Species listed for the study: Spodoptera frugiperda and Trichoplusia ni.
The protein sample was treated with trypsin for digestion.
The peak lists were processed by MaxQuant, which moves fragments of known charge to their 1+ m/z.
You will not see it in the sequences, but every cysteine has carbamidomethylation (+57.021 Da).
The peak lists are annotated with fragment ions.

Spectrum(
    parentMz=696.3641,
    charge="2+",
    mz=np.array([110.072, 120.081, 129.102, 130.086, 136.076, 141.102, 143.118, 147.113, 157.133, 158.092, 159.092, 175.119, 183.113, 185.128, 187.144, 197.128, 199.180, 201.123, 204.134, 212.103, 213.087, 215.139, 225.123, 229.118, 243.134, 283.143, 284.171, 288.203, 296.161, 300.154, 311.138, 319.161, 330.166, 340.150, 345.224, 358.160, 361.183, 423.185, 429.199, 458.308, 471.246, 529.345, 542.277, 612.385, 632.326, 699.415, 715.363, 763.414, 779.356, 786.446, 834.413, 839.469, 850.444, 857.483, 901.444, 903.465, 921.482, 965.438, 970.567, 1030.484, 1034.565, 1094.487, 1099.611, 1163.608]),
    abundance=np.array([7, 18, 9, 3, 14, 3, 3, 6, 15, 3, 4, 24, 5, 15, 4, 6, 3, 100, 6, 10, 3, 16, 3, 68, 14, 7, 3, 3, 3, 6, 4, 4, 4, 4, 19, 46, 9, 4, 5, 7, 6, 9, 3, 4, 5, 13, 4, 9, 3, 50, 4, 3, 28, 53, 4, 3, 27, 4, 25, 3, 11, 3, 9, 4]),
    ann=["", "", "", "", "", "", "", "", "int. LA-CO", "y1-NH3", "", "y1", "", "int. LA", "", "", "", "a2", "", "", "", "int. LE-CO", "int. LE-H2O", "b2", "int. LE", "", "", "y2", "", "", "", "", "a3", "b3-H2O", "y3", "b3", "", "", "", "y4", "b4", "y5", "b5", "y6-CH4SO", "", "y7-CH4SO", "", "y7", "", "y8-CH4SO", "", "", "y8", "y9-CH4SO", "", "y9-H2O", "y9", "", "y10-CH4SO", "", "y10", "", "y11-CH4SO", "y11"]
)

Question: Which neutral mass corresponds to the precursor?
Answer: 1390.714 Da = 2 × (m/z − 1.00728).

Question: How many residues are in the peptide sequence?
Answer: 13 residues in total.

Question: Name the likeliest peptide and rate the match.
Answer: DLELASSM[Oxidation]ALGIR (confident)

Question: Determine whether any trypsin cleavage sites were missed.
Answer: No site was missed.